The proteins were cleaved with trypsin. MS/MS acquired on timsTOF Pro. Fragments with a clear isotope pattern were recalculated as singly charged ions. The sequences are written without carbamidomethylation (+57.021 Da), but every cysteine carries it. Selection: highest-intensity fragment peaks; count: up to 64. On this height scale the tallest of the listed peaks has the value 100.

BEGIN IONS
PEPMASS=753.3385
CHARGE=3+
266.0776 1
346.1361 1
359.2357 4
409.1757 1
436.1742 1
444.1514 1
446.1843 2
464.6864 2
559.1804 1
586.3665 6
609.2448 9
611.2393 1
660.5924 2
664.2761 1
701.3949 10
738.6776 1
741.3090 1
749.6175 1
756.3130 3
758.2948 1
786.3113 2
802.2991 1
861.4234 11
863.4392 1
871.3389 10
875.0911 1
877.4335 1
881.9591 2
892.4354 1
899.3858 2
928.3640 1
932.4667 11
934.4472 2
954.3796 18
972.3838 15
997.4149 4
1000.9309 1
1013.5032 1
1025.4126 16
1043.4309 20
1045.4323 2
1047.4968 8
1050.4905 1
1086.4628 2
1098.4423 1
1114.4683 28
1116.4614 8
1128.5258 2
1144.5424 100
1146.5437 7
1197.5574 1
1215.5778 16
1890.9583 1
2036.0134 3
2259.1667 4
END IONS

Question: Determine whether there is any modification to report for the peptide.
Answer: Nope.

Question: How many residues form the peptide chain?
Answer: 19 amino acid residues.

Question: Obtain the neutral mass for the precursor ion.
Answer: Using (m/z − 1.00728) × 3, the mass is 2256.994 Da.

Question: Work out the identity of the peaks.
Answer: 359.2357 y3 | 586.3665 y5 | 701.3949 y6 | 861.4234 y7 | 932.4667 y8 | 1047.4968 y9 | 1144.5424 y10 | 1215.5778 y11 | 446.1843 b3 | 609.2448 b4 | 756.3130 b5 | 871.3389 b6 | 436.1742 b6^2 | 972.3838 b7 | 1043.4309 b8 | 1114.4683 b9 | 1197.5574 y11-H2O | 954.3796 b7-H2O | 1025.4126 b8-H2O | 1086.4628 a9 | 444.1514 int(PDAC) | 559.1804 int(PDACD)

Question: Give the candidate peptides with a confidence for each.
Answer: RECYFDTAAPDACDNILAR
Match confidence: very strong

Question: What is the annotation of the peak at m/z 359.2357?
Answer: The peak at m/z 359.2357 is the ion y3, which here means the last 3 residues (LAR), charge 1+.

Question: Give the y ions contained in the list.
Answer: y3, y5, y6, y7, y8, y9, y10 and y11.

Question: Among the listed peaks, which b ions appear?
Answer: b3, b4, b5, b6, b7, b8 and b9.

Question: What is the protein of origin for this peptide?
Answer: Latent-transforming growth factor beta-binding protein 4 (LTBP4, Q8N2S1), residues 1181 to 1199.